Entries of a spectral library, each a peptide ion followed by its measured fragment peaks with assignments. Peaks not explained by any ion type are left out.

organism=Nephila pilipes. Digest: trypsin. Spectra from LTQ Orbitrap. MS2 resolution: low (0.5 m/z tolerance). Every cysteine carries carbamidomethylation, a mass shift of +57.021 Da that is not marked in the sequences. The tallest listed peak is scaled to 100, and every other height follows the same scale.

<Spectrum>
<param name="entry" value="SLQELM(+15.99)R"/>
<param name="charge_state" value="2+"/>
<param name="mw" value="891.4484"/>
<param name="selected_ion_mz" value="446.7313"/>
<mz>173.2 175.1 201.0 322.2 329.3 337.9 346.7 403.2 435.2 437.9 458.1 564.3 565.2 571.2 692.4 693.4 700.2 718.2</mz>
<intensity>20.46 4.51 16.23 9.47 5.81 47.23 80.84 2.98 14.47 19.63 4.26 40.49 3.34 4.31 100.00 7.31 1.93 4.14</intensity>
<annotation>"a2" "y1" "b2" "y2" "b3" "y5-H2O(2+)" "y5(2+)" "y6(2+)" "y3" "prec-H2O(2+)" "b4" "y4" "y4 isotope" "b5" "y5" "y5 isotope" "b6-H2O" "b6"</annotation>
</Spectrum>
P(correct): 0.99